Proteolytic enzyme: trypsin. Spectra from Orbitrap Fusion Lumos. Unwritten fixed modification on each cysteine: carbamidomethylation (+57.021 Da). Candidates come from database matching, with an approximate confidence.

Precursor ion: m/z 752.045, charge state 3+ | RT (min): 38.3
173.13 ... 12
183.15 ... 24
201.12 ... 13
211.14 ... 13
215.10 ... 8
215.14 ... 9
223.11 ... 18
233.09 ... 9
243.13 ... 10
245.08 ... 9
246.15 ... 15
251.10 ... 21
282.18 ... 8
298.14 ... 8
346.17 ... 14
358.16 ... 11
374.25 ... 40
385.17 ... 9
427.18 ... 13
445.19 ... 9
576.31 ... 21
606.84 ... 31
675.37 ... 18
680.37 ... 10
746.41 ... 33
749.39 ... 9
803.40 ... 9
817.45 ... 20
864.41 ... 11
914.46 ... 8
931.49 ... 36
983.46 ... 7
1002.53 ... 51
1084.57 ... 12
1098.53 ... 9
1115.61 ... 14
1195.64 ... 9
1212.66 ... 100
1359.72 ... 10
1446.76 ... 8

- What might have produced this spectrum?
  1. YSIEDVTSFPIANAAVSDARK, probability 99%

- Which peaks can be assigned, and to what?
  374.25 y(3), 576.31 y(5), 675.37 y(6), 746.41 y(7), 817.45 y(8), 931.49 y(9), 1002.53 y(10), 1115.61 y(11), 1212.66 y(12), 606.84 y(12)²⁺, 1359.72 y(13), 680.37 y(13)²⁺, 1446.76 y(14), 251.10 b(2), 914.46 y(9)-NH3, 1195.64 y(12)-NH3, 233.09 b(2)-H2O, 346.17 b(3)-H2O, 223.11 a(2), 173.13 internal SI-CO, 183.15 internal PI-CO, 201.12 internal SI, 211.14 internal PI, 215.10 internal DV, 215.14 internal IE-CO, 243.13 internal IE, 245.08 internal ED, 282.18 internal PIA, 358.16 internal IED, 445.19 internal SIED